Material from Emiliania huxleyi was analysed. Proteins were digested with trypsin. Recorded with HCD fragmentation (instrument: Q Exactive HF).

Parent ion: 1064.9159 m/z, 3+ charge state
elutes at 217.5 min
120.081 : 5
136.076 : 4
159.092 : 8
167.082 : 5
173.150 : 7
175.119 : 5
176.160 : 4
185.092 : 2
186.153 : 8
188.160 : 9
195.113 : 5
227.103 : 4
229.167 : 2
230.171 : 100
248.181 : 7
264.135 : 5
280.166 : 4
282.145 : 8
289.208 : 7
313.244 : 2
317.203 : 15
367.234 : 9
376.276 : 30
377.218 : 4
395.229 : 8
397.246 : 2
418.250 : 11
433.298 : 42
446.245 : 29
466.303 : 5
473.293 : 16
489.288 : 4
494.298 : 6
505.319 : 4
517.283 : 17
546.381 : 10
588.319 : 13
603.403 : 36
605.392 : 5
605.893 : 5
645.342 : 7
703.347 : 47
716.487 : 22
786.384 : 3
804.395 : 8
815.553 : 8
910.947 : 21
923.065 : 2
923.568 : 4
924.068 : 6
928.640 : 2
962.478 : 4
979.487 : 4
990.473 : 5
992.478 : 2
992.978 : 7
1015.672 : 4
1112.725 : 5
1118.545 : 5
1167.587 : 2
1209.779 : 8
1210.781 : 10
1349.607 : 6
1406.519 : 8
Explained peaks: 376.276 = y1+ +K[TMT6plex], 433.298 = y2+ +G, 546.381 = y3+ +I, 603.403 = y4+ +G, 716.487 = y5+ +L, 815.553 = y6+ +V, 928.640 = y7+ +I, 1015.672 = y8+ +S, 1112.725 = y9+ +P, 1209.779 = y10+ +P, 605.392 = y10++, 923.065 = y13++ +K[TMT6plex]DY, 317.203 = b1+ +[TMT6plex]-S, 446.245 = b2+ +E, 517.283 = b3+ +A, 588.319 = b4+ +A, 703.347 = b5+ +D, 804.395 = b6+ +T, 990.473 = b7+ +W, 910.947 = b12++, 992.478 = b13++ +Y, 786.384 = b6-H2O+, 289.208 = a1+, 418.250 = a2+, 489.288 = a3+, 962.478 = a7+, 167.082 = int PS-H2O, 185.092 = int PS, 195.113 = int PP, 264.135 = int PPS-H2O, 282.145 = int PPS, 395.229 = int PPSI, 397.246 = int PSIV, 473.293 = int DK[TMT6plex], 494.298 = int PPSIV, 645.342 = int GDK[TMT6plex]D, 136.076 = Imm-Y, 159.092 = Imm-W, 230.171 = cleaved tag, 605.893 = y10++ 13C, 923.568 = y13++ 13C, 924.068 = y13++ 13C2, 1210.781 = y10+ 13C
Putative IDs:
1. [TMT6plex]-SEAADTWWGDK[TMT6plex]DYPPSIVLGIGK[TMT6plex], probability 0.99
Elemental formula: C139[13C]12H229N30[15N]3O42; Precursor mass error: +4.6 ppm; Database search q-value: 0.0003; Taxon: Emiliania huxleyi; Residues the ladder does not order: W8-D10, K11-D12